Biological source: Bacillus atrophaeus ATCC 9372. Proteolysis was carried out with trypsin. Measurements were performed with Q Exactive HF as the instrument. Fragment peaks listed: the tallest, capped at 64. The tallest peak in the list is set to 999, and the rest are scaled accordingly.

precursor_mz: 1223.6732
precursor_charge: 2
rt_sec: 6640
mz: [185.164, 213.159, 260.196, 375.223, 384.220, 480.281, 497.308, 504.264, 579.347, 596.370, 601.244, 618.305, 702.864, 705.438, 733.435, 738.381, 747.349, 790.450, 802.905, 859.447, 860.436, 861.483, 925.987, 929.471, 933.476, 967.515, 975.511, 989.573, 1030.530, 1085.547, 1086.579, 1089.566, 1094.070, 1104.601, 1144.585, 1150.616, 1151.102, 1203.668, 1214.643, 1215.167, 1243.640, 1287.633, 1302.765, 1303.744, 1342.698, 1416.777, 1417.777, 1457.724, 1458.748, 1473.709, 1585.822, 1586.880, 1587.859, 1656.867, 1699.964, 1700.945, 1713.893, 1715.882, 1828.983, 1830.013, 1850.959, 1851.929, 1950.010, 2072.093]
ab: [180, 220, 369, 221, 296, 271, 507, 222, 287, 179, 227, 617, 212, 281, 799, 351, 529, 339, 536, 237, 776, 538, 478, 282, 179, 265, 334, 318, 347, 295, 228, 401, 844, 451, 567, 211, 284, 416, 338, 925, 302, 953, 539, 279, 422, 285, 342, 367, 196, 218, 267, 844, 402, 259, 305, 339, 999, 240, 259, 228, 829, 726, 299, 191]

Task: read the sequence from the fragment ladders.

The 2+ precursor ion, m/z 1223.6732, has neutral mass 2445.332 Da.

From a start of water plus a proton (19.018), the y ions read from the C-terminal end:
y2 260.196: +241.178 = tentatively K + L/I, order unknown
y3 375.223: +115.027 = D
y4 504.264: +129.041 = E
y5 618.305: +114.041 = N
y6 747.349: +129.044 = E
y7 860.436: +113.087 = L/I
y9 1030.530: +170.094 = tentatively A + V, or G + L/I, order unknown
y10 1144.585: +114.055 = N
y11 1243.640: +99.055 = V
y12 1342.698: +99.058 = V
y13 1457.724: +115.026 = D
y14 1585.822: +128.098 = K
y15 1656.867: +71.045 = A
y16 1713.893: +57.026 = G
y17 1850.959: +137.066 = H
y18 1950.010: +99.051 = V
From the final y ion to the whole peptide (MH+): 496.33 = a gap that this step does not resolve

The b-ion series, read from the N-terminus, with a start of 1.007 (one proton):
b ion 384.220: +383.213 = a gap that this step does not resolve
b ion 497.308: +113.088 = L/I
b ion 596.370: +99.062 = V
b ion 733.435: +137.065 = H
b ion 790.450: +57.015 = G
b ion 861.483: +71.033 = A
b ion 989.573: +128.090 = K
b ion 1104.601: +115.028 = D
b ion 1203.668: +99.067 = V
b ion 1416.777: +213.109 = tentatively G + R, or N + V, order unknown
b ion 1586.880: +170.103 = tentatively A + V, or G + L/I, order unknown
b ion 1699.964: +113.084 = L/I
b ion 2072.093: +372.129 = a gap that this step does not resolve
From: last b ion; to: whole peptide (MH+ - H2O); difference: 356.24 = a gap that this step does not resolve

Putting the steps together: (383.213 Da)LVHGAKDVVN(170.103 Da)LENED(241.178 Da). This is not a full sequence. Each L may be isoleucine.

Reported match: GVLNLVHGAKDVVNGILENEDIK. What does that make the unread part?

383.213: GVLN, 383.217 by calculation
170.103: GI, 170.106 by calculation
241.178: IK, 241.179 by calculation
Peptide mass: 2445.323 Da (calculated).

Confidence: firm, 99%
Peak annotations: [(185.164, "int. VL-CO"), (213.159, "int. VL"), (260.196, "y2+"), (375.223, "y3+"), (384.220, "b4+"), (480.281, "b5-NH3+"), (497.308, "b5+"), (504.264, "y4+"), (579.347, "b6-NH3+"), (596.370, "b6+"), (618.305, "y5+"), (705.438, "a7+"), (733.435, "b7+"), (747.349, "y6+"), (790.450, "b8+"), (860.436, "y7+"), (861.483, "b9+"), (925.987, "y17++"), (975.511, "y18++"), (989.573, "b10+"), (1030.530, "y9+"), (1085.547, "b21-NH3++"), (1086.579, "b11-H2O+"), (1094.070, "b21++"), (1104.601, "b11+"), (1144.585, "y10+"), (1150.616, "b22++"), (1203.668, "b12+"), (1214.643, "precursor-H2O++"), (1215.167, "precursor-NH3++"), (1243.640, "y11+"), (1302.765, "b13+"), (1342.698, "y12+"), (1416.777, "b14+"), (1417.777, "b14+ iso1"), (1457.724, "y13+"), (1585.822, "y14+"), (1586.880, "b16+"), (1656.867, "y15+"), (1699.964, "b17+"), (1713.893, "y16+"), (1828.983, "b18+"), (1850.959, "y17+"), (1950.010, "y18+"), (2072.093, "b20+")]